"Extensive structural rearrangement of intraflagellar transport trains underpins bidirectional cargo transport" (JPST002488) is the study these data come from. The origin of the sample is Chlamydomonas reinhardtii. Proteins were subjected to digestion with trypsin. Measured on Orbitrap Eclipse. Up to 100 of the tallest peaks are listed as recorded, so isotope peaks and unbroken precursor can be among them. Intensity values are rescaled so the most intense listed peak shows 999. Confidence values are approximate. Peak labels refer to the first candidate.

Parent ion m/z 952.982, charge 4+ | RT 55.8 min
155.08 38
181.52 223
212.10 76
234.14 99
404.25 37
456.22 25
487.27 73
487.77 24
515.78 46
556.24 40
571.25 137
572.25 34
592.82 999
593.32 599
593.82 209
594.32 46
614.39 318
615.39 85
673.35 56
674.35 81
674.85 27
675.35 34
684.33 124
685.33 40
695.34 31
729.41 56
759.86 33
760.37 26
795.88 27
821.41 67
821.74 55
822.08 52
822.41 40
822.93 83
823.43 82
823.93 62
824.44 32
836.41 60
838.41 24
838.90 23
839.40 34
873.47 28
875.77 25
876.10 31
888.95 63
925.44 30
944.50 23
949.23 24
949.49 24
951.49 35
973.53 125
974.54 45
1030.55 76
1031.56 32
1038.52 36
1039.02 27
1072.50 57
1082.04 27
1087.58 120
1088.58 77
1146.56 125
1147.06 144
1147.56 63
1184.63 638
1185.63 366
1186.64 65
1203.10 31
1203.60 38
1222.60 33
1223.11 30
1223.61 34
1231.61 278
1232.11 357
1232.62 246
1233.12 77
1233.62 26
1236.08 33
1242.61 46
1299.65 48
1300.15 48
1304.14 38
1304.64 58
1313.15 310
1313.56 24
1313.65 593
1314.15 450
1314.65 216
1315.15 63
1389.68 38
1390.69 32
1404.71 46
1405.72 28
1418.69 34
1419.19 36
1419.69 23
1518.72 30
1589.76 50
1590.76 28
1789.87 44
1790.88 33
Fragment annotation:
mz,ion
234.14,y2
404.25,y4
614.39,y6
729.41,y7
973.53,y9
487.27,y9++
1030.55,y10
515.78,y10++
1087.58,y11
1184.63,y12
592.82,y12++
674.35,y13++
1404.71,y14
684.33,b7
838.41,b9
925.44,b10
1072.50,b11
1242.61,b13
1389.68,b14
695.34,b14++
1518.72,b15
759.86,b15++
1589.76,b16
838.90,b17++
1789.87,b18
1038.52,b21++
1082.04,b22++
1146.56,b23++
1203.10,b24++
1231.61,b25++
821.41,b25+++
1313.15,b26++
875.77,b26+++
1418.69,b29++
1222.60,b25-H2O++
1304.14,b26-H2O++
155.08,internal-PG
212.10,internal-PGG
456.22,internal-PGGPF
556.24,internal-PGSQGE
571.25,internal-PGGPFD
487.77,y9++ iso1
572.25,internal-PGGPFD iso1
593.32,y12++ iso1
593.82,y12++ iso2
594.32,y12++ iso3
615.39,y6 iso1
674.85,y13++ iso1
675.35,y13++ iso2
685.33,b7 iso1
760.37,b15++ iso1
821.74,b25+++ iso1
822.08,b25+++ iso2
822.41,b25+++ iso3
839.40,b17++ iso1
876.10,b26+++ iso1
974.54,y9 iso1
1031.56,y10 iso1
1039.02,b21++ iso1
1088.58,y11 iso1
1147.06,b23++ iso1
1147.56,b23++ iso2
1185.63,y12 iso1
1186.64,y12 iso2
1203.60,b24++ iso1
1223.11,b25-H2O++ iso1
1223.61,b25-H2O++ iso2
1232.11,b25++ iso1
1232.62,b25++ iso2
1233.12,b25++ iso3
1304.64,b26-H2O++ iso1
1313.65,b26++ iso1
1314.15,b26++ iso2
1314.65,b26++ iso3
1390.69,b14 iso1
1405.72,y14 iso1
1419.19,b29++ iso1
1419.69,b29++ iso2
1590.76,b16 iso1
1790.88,b18 iso1
Ranked matches: {"KPGSQGEPGSFLGFEASLKGTSELGYPGGPFDPLGLSK": "99%"}
Mods: none
Calculated mass: 3807.8996 Da
Matched intensity: 89%
Cleavages seen: 23 of 37
Protein match: Chlorophyll a-b binding protein, chloroplastic (LhcI-4, Q75VY7)
Precursor neutral mass: 3807.899 Da
Order not shown by the fragments: K1-E7, P8-G9, L12-G13, K19-T21, P30-F31, P33-L34, G35-L36, S37-K38